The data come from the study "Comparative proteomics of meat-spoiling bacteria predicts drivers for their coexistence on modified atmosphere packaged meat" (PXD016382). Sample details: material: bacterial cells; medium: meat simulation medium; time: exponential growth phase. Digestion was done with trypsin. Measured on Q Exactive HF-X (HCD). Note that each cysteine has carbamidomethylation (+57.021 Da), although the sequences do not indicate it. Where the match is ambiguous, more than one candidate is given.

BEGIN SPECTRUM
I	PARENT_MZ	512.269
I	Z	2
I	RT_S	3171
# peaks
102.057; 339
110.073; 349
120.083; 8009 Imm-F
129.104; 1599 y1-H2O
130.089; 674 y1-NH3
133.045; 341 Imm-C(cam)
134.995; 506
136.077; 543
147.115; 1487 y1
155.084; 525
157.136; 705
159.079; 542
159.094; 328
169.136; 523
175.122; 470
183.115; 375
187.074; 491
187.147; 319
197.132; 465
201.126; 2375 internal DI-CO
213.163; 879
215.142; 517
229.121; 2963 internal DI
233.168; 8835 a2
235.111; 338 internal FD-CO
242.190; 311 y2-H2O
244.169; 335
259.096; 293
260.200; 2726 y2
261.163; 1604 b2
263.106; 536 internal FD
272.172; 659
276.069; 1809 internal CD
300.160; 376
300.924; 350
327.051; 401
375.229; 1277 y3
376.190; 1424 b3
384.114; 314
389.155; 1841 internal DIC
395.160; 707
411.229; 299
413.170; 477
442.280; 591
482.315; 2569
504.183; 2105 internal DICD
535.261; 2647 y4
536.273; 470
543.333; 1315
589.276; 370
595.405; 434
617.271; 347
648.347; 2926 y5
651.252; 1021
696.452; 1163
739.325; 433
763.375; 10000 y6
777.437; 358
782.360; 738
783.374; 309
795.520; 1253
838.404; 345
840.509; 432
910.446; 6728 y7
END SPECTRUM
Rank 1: IFDICDLK, very high, 99%
PTMs: only the fixed ones | Calculated monoisotopic mass: 1022.5107 Da | Matched intensity: 72% | Precursor neutral mass: 1022.523 Da | Residues whose order the peaks leave open: none